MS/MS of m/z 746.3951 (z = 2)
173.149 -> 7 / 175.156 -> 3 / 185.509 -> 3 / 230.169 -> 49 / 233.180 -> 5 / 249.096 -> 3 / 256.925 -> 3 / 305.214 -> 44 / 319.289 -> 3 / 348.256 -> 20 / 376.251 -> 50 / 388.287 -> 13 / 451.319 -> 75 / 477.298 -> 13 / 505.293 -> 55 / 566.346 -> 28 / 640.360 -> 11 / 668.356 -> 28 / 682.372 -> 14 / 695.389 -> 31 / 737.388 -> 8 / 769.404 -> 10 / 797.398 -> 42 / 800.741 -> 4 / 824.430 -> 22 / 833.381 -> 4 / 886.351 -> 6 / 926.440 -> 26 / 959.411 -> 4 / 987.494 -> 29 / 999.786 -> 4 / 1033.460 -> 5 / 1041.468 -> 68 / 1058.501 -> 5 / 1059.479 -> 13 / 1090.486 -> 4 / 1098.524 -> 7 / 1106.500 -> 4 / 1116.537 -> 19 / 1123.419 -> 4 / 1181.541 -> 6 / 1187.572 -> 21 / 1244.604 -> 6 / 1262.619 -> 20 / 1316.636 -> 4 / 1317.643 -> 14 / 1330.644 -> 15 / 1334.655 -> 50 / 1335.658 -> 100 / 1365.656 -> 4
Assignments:
whole tag 305.214
a1+ 348.256
b1+ 376.251
y1+ 451.319
a2+ 477.298
b2+ 505.293
y2+ 566.346
a3+ 640.360
b3+ 668.356
y3+ 695.389
precursor-H2O++ 737.388
a4+ 769.404
b4+ 797.398
y4+ 824.430
b5+ 926.440
y5+ 987.494
b6+ 1041.468
y6-H2O+ 1098.524
y6+ 1116.537
Best hit: (tmtpro)-AEYEEDK(tmtpro) - near certain
Modified residues: a TMTpro tag on the N-terminus and a TMTpro tag on K7
Calculated monoisotopic mass: 1490.7750 Da
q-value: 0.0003
Source protein: Nebulin (Neb, A0A571BF58)
Location: 702-708
Species: Mus musculus
Neutral mass: 1490.776 Da
Residues whose order the peaks leave open: none

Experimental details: Species sampled: Mus musculus. Conditions of this sample: strain: C57BL/6J; genotype: wild type; mixed in run: ages 6, 15, 24 and 30 months. Enzyme used for proteolysis: trypsin. Instrument for these spectra: Orbitrap Fusion Lumos.